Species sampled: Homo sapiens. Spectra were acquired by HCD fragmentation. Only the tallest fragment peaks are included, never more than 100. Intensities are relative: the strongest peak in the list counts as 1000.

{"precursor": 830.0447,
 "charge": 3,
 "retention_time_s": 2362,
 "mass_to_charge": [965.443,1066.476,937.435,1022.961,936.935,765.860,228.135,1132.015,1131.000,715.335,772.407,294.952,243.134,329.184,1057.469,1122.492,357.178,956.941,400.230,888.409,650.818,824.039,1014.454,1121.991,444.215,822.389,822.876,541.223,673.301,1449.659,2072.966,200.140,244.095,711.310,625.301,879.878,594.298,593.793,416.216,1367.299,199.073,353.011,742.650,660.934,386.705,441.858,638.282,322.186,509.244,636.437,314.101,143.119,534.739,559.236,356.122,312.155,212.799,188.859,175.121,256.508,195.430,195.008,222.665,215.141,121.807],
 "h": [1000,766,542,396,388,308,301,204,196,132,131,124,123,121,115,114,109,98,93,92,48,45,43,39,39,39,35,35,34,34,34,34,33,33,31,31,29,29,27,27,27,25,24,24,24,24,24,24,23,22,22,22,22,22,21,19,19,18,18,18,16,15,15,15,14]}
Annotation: y1 at 175.121; a3 at 200.140; int(LE-CO) at 215.141; b3 at 228.135; int(LE) at 243.134; int(EN) at 244.095; y5^2 at 322.186; a4 at 329.184; b4 at 357.178; y6^2 at 386.705; y3 at 400.230; a5 at 416.216; b5 at 444.215; b6-H2O at 541.223; b6 at 559.236; y10^2 at 593.793; y10^2 13C at 594.298; y11^2 at 650.818; y12^2 at 715.335; y13^2 at 765.860; y6 at 772.407; y14-H2O^2 at 822.389; y14-NH3^2 at 822.876; p-H2O^3 at 824.039; y15-NH3^2 at 879.878; y15^2 at 888.409; y16^2 at 936.935; y16^2 13C at 937.435; y17-NH3^2 at 956.941; y17^2 at 965.443; y18-NH3^2 at 1014.454; y18^2 at 1022.961; y19-H2O^2 at 1057.469; y19^2 at 1066.476; y20-H2O^2 at 1121.991; y20-NH3^2 at 1122.492; y20^2 at 1131.000
Possible sequences: {"GGLESDGPNMTENGLEDESRPQR": "99%"}
Calculated monoisotopic mass: 2487.0932 Da
Error: +7.7 ppm
Bond coverage: 14 of 22
Organism: Homo sapiens
Neutral mass: 2487.112 Da
Stretches of unproven order: G1-L3, N9-M10, G14-D17, S19-R20, P21-Q22